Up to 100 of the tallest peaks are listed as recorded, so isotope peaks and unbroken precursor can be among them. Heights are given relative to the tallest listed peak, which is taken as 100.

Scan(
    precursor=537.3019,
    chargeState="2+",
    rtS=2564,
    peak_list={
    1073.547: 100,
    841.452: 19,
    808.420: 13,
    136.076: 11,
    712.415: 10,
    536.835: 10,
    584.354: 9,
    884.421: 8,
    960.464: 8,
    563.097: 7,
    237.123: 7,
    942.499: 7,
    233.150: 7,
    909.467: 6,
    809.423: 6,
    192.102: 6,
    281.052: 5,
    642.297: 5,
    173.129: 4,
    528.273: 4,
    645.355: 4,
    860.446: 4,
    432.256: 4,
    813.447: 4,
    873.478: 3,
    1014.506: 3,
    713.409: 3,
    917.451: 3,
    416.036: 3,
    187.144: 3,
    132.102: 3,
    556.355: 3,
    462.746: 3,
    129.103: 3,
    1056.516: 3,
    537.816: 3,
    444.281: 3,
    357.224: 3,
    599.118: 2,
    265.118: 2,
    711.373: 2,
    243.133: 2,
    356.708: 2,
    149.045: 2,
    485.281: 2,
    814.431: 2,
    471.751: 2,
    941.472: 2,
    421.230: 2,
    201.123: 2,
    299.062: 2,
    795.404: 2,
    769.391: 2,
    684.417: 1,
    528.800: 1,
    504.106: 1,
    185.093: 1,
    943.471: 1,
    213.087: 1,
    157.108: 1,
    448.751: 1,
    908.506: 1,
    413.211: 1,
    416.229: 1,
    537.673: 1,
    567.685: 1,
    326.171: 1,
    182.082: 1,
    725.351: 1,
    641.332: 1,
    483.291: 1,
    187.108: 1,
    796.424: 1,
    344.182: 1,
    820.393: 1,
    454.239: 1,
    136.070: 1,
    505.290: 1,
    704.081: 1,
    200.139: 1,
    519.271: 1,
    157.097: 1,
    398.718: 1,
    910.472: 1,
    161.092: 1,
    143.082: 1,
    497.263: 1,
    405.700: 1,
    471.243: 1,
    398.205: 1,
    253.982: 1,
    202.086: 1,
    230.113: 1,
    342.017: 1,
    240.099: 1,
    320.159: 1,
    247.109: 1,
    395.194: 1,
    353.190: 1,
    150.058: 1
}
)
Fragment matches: 132.102 is y(1) | 173.129 is a(2) | 201.123 is b(2) | 233.150 is y(2) | 344.182 is y(3)-H2O | 356.708 is b(6)++ | 357.224 is b(3) | 421.230 is b(7)++ | 462.746 is b(8)-H2O++ | 471.751 is b(8)++ | 485.281 is b(4) | 556.355 is a(5) | 584.354 is b(5) | 684.417 is a(6) | 712.415 is b(6) | 841.452 is b(7) | 873.478 is y(7) | 942.499 is b(8)
Sequences that fit:
1) TVRQVQETL 0.99
Monoisotopic mass: 1072.5877 Da | Precursor mass error: +1.5 ppm | Explained intensity: 21% | Bond coverage: 7 of 8 | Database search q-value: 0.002 | Taxon: Homo sapiens | Measured neutral mass: 1072.589 Da

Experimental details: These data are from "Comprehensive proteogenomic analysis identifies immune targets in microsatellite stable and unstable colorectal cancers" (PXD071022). The sample was prepared from Homo sapiens. Sample conditions: material: primary tumor tissue (colon); clinical group: colorectal adenocarcinoma; extract: HLA class I peptides (W6/32 immunoprecipitation). Keep in mind that nobody digested this sample with a protease before measuring it. Data acquired on Orbitrap Ascend.